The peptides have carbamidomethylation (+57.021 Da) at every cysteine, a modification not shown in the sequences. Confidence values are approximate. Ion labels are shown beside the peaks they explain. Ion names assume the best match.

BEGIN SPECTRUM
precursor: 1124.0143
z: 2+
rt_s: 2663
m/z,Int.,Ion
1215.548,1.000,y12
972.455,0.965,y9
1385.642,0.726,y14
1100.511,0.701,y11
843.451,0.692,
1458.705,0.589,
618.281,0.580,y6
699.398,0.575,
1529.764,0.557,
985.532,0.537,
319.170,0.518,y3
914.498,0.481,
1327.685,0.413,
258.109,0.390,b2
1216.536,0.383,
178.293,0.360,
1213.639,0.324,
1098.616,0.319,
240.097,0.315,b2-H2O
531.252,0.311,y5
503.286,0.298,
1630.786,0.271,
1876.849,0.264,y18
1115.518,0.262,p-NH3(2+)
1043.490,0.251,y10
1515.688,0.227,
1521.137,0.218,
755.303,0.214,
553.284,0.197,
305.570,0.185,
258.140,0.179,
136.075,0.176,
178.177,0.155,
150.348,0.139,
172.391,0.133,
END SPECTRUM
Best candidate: EQITNFEGLN[Deamidated]GAPAWSPDGSR [high, 99%]
Mods: deamidation on N10 | Bond coverage: 10 of 20 | Order not shown by the fragments: E1-Q2, T4-E7, G8-L9, P13-W15, P17-D18, G19-R21

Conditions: Protease used: trypsin. The peptide ions were fragmented by HCD; the mass spectrometer was LTQ Orbitrap Elite.